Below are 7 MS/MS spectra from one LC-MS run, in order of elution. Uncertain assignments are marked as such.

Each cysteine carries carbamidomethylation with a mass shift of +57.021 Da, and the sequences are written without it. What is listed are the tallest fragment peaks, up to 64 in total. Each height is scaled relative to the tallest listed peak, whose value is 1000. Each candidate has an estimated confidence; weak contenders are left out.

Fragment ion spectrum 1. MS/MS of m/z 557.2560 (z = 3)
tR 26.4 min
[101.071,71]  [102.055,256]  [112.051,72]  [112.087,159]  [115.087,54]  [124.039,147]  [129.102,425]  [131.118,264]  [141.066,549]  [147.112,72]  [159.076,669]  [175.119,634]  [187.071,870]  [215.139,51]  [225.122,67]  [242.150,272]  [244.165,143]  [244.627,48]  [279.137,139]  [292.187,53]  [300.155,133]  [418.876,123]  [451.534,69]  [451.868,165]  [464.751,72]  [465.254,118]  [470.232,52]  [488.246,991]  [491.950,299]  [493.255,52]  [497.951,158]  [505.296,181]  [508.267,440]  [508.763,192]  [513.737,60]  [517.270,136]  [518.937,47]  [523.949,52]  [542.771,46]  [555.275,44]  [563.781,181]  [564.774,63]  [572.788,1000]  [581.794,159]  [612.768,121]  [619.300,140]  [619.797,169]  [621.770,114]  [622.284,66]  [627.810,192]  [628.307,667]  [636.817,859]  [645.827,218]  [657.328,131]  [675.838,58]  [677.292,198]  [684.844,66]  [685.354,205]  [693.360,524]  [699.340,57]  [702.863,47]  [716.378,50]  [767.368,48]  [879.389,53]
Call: GELQESS[Phospho]RKSPSER
ID confidence: good
Competing matches: GELQESSRKS[Phospho]PSER [speculative]
Same sequence; the site is what is uncertain.
Backbone bonds with an ion: 6 of 13
Observed mass: 1668.746 Da
Fragment assignments (top candidate):
175.119 → y1
488.246 → y4
244.627 → y4 2+
513.737 → y8 2+
621.770 → y10 2+
187.071 → b2
300.155 → b3
470.232 → y4-H2O
279.137 → y5-H2O 2+
464.751 → y8-H3PO4 2+
508.267 → y9-H3PO4 2+
572.788 → y10-H3PO4 2+
612.768 → y10-H2O 2+
636.817 → y11-H3PO4 2+
677.292 → y11-NH3 2+
693.360 → y12-H3PO4 2+
542.771 → b10-H3PO4 2+
699.340 → b13-H3PO4 2+
159.076 → a2
242.150 → int. LQ
101.071 → imm Q
102.055 → imm E
112.087 → imm R-NH3

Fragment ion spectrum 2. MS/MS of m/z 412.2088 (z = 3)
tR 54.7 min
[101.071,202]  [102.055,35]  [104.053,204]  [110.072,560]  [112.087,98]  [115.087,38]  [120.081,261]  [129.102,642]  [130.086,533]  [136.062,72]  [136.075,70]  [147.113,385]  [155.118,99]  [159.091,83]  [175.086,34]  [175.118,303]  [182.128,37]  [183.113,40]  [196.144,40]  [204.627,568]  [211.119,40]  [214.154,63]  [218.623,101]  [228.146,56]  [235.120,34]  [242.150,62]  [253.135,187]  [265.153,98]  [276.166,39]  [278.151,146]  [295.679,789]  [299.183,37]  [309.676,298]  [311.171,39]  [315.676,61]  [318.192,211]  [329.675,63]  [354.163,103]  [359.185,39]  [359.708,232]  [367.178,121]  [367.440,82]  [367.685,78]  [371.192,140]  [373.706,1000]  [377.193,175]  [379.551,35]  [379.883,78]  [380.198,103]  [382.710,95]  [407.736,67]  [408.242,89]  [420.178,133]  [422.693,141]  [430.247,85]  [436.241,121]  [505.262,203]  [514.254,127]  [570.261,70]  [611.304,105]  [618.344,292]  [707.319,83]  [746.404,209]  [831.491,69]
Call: ARAHS[Phospho]IQIMK
ID confidence: firm
Backbone bonds with an ion: 6 of 9
Observed mass: 1233.605 Da
Fragment assignments:
147.113 → y1
278.151 → y2
228.146 → b2
299.183 → b3
436.241 → b4
218.623 → b4 2+
422.693 → b7 2+
129.102 → y1-H2O
130.086 → y1-NH3
211.119 → b2-NH3
505.262 → b5-H3PO4
253.135 → b5-H3PO4 2+
618.344 → b6-H3PO4
309.676 → b6-H3PO4 2+
746.404 → b7-H3PO4
373.706 → b7-H3PO4 2+
430.247 → b8-H3PO4 2+
379.551 → parent-H3PO4 3+
214.154 → int. IQ-CO
242.150 → int. IQ
101.071 → imm Q
104.053 → imm M
110.072 → imm H
112.087 → imm R-NH3

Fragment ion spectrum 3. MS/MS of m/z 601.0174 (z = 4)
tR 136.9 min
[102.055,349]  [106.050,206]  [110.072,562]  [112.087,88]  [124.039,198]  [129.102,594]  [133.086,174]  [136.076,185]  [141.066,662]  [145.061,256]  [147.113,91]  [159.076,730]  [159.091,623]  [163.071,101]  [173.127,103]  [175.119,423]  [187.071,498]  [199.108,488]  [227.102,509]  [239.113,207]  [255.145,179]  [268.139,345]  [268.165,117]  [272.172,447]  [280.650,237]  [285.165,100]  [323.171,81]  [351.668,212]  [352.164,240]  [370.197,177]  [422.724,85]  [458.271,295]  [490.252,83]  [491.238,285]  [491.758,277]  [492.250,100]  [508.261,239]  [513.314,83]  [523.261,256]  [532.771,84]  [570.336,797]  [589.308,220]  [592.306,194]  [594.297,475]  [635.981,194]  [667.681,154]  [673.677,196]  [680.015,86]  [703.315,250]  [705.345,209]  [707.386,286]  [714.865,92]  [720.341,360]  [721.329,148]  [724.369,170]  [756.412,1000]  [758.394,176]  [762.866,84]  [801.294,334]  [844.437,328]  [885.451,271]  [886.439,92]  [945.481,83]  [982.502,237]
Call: GELSRS[Phospho]PS[Phospho]PFTHTHLAQGYR
ID confidence: tentative
Competing matches: GELS[Phospho]RSPS[Phospho]PFTHTHLAQGYR [speculative]; GELS[Phospho]RS[Phospho]PSPFTHTHLAQGYR [speculative]; GELSRSPS[Phospho]PFT[Phospho]HTHLAQGYR [speculative]
Same sequence; the site is what is uncertain.
Observed mass: 2400.040 Da
Fragment assignments (top candidate):
175.119 → y1
523.261 → y4
594.297 → y5
707.386 → y6
844.437 → y7
422.724 → y7 2+
945.481 → y8
592.306 → y10 2+
187.071 → b2
532.771 → y9-H2O 2+
159.076 → a2
102.055 → imm E
110.072 → imm H
112.087 → imm R-NH3
136.076 → imm Y

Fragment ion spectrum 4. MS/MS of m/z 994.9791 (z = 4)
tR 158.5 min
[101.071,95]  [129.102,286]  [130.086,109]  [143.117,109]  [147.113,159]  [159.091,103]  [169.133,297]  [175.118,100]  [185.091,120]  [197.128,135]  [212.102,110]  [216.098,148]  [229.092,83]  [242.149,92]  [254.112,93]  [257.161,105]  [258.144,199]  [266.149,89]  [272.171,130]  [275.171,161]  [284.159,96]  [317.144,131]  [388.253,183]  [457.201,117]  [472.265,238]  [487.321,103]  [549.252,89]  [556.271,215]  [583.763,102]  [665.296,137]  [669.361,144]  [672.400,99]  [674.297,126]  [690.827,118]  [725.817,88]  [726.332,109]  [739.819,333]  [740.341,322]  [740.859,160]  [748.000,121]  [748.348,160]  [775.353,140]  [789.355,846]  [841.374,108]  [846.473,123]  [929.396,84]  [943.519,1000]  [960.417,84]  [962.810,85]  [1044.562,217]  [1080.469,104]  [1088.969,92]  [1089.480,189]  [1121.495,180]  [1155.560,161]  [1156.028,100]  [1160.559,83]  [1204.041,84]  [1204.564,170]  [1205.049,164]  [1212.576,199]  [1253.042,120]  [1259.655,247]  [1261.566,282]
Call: RRSHT[Phospho]PNPASYMVPSSASTSVNNPVSQTPSSGQVIQK
ID confidence: fair
Competing matches: RRS[Phospho]HTPNPASYMVPSSASTSVNNPVSQTPSSGQVIQK [speculative]
Same sequence; the site is what is uncertain.
Observed mass: 3975.887 Da
Fragment assignments (top candidate):
147.113 → y1
275.171 → y2
388.253 → y3
487.321 → y4
672.400 → y6
846.473 → y8
943.519 → y9
472.265 → y9 2+
1044.562 → y10
1259.655 → y12
929.396 → b7
549.252 → b9 2+
674.297 → b11 2+
739.819 → b12 2+
789.355 → b13 2+
960.417 → b17 2+
1261.566 → b23 2+
841.374 → b23 3+
1121.495 → b32 3+
129.102 → y1-H2O
130.086 → y1-NH3
257.161 → y2-H2O
258.144 → y2-NH3
1080.469 → b9-NH3
583.763 → b10-H2O 2+
665.296 → b11-H2O 2+
690.827 → b12-H3PO4 2+
1088.969 → b20-H2O 2+
1089.480 → b20-NH3 2+
1155.560 → b22-H3PO4 2+
1212.576 → b23-H3PO4 2+
1253.042 → b23-NH3 2+
169.133 → int. VP-CO
185.091 → int. PS
197.128 → int. VP
212.102 → int. PN
216.098 → int. SQ
229.092 → int. NN
242.149 → int. IQ
266.149 → int. VPS-H2O
284.159 → int. VPS
317.144 → int. SQT
457.201 → int. PSSGQ
556.271 → int. PSSGQV
101.071 → imm Q

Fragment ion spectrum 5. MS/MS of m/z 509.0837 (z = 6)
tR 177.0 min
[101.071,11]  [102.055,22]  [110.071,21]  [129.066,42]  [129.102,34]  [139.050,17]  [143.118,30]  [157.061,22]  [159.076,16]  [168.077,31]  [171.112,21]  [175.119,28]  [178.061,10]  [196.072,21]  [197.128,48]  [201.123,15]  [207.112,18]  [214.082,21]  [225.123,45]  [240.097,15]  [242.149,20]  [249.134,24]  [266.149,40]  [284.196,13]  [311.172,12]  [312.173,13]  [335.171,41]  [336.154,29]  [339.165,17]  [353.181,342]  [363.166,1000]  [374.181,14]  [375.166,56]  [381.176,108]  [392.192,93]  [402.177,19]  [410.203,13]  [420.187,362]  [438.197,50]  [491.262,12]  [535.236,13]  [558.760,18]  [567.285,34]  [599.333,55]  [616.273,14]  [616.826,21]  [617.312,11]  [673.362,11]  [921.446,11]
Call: LGIAVIHGEAQDAESDLVDGRHS[Phospho]PPMVR
ID confidence: good
Backbone bonds with an ion: 6 of 27
Observed mass: 3048.459 Da
Fragment assignments:
175.119 → y1
599.333 → y5
558.760 → y9 2+
616.273 → y10 2+
171.112 → b2
284.196 → b3
567.285 → y10-H3PO4 2+
673.362 → y12-H3PO4 2+
143.118 → a2
101.071 → imm Q
102.055 → imm E
110.071 → imm H

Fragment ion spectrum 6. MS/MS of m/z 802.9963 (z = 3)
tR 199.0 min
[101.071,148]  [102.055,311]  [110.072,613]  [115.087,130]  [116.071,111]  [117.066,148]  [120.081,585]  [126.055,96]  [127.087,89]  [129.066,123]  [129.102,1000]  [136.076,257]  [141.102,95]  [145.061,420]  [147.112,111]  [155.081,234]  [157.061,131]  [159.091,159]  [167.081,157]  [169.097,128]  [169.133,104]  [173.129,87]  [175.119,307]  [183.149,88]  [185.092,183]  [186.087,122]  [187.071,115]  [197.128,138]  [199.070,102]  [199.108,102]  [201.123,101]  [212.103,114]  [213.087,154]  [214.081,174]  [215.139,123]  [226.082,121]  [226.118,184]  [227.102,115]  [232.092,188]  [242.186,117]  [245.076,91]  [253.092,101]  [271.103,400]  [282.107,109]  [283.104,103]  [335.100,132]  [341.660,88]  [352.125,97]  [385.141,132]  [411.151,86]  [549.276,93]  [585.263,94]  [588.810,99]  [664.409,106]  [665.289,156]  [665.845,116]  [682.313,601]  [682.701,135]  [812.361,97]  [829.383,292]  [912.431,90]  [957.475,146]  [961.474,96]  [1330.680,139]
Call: SGSSS[Phospho]PDSEIT[Phospho]ELKFPSINHD
ID confidence: tentative
Competing matches: SGSSS[Phospho]PDS[Phospho]EITELKFPSINHD [speculative]; SGSS[Phospho]SPDSEIT[Phospho]ELKFPSINHD [speculative]
Same sequence; the site is what is uncertain.
Observed mass: 2405.967 Da
Fragment assignments (top candidate):
271.103 → y2
385.141 → y3
585.263 → y5
682.313 → y6
341.660 → y6 2+
829.383 → y7
957.475 → y8
145.061 → b2
232.092 → b3
253.092 → y2-H2O
665.289 → y6-NH3
812.361 → y7-NH3
214.081 → b3-H2O
117.066 → a2
549.276 → int. PSINH
102.055 → imm E
110.072 → imm H
120.081 → imm F

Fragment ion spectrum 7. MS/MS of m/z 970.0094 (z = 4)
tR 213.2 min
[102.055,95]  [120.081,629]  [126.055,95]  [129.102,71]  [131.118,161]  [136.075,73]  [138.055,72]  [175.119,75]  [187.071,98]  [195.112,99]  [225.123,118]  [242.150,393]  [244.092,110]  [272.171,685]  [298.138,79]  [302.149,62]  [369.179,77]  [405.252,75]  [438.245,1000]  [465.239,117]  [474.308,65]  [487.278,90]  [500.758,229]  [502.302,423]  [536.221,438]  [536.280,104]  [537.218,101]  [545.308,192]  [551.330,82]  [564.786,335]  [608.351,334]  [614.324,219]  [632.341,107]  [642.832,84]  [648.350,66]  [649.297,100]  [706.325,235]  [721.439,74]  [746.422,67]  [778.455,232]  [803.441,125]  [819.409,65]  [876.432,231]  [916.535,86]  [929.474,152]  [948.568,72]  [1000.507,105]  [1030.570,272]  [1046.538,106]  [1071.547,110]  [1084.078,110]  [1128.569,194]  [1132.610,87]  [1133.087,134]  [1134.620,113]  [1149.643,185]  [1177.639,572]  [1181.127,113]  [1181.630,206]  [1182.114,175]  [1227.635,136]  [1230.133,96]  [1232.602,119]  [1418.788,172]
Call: LQPPPPLPFGLGGFPPPPGVSPAEAAGVGEGLGLGLPS[Phospho]PR
ID confidence: good
Backbone bonds with an ion: 11 of 39
Observed mass: 3876.008 Da
Fragment assignments:
175.119 → y1
272.171 → y2
536.221 → y4
649.297 → y5
706.325 → y6
819.409 → y7
876.432 → y8
1046.538 → y10
1232.602 → y12
1230.133 → y26 2+
242.150 → b2
1418.788 → b14
438.245 → y4-H3PO4
551.330 → y5-H3PO4
608.351 → y6-H3PO4
721.439 → y7-H3PO4
778.455 → y8-H3PO4
948.568 → y10-H3PO4
1134.620 → y12-H3PO4
1084.078 → y24-H3PO4 2+
1132.610 → y25-H3PO4 2+
1181.127 → y26-H3PO4 2+
225.123 → b2-NH3
187.071 → int. GE
195.112 → int. PP
244.092 → int. GEG
298.138 → int. PAE
302.149 → int. PFG
369.179 → int. PAEA
405.252 → int. PPPL
502.302 → int. PPPPL
545.308 → int. PPPPGV
102.055 → imm E
120.081 → imm F
1181.630 → y26-H3PO4 2+ M+1

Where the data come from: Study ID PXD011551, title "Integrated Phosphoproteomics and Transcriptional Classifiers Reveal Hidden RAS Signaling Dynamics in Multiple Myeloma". The sample analysed here came from Homo sapiens. Digestion protease: trypsin. Measured on Q Exactive Plus (HCD).